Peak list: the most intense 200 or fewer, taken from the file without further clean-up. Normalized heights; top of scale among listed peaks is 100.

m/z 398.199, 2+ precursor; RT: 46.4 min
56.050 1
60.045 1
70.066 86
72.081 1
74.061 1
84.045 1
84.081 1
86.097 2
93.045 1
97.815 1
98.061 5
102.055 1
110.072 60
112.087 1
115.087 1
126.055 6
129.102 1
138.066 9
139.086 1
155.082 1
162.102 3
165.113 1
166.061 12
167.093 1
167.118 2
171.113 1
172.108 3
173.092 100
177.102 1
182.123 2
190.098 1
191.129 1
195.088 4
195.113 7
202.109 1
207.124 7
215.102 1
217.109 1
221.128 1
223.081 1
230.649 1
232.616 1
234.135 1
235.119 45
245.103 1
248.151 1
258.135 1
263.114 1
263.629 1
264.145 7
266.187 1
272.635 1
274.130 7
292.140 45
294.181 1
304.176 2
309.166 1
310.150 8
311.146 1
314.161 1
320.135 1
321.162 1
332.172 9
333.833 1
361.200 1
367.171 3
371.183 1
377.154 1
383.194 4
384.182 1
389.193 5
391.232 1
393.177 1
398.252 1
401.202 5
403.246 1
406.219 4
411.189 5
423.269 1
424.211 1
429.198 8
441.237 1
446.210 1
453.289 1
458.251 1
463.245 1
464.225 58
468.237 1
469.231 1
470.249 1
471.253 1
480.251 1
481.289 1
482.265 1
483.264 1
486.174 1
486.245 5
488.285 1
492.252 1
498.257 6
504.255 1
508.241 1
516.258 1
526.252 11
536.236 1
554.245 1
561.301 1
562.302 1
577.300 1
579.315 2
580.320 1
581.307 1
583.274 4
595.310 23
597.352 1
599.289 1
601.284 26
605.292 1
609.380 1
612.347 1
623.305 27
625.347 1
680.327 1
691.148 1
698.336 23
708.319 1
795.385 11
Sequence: PPHPGHPG (good)
Modifications: none
Molecular formula: C36H50N12O9
Matched intensity: 82%
Backbone bonds with an ion: 6 of 7
Precursor neutral mass: 794.383 Da
Order taken from the database: P7-G8
Matched peaks: 70.066 [immonium P], 110.072 [immonium H], 155.082 [y2-H2O+], 167.093 [internal-GH-CO], 167.118 [a2+], 173.092 [y2+], 177.102 [b2-H2O+], 195.088 [internal-GH], 195.113 [b2+], 207.124 [internal-PH-CO], 232.616 [y5++], 235.119 [internal-PH], 292.140 [y3-H2O+], 304.176 [a3+], 310.150 [y3+], 314.161 [b3-H2O+], 332.172 [b3+], 367.171 [y4+], 389.193 [p-H2O++], 429.198 [internal-HPGH], 458.251 [a5+], 464.225 [y5+], 468.237 [b5-H2O+], 486.245 [b5+], 526.252 [internal-PHPGH], 595.310 [a6+], 601.284 [y6+], 605.292 [b6-H2O+], 623.305 [b6+], 698.336 [y7+], 795.385 [p+]

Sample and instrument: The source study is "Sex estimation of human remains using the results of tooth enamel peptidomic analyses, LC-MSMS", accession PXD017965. Organism: Homo sapiens. The sample: material: tooth enamel (archaeological remains). Protease: none. Source instrument: Q Exactive.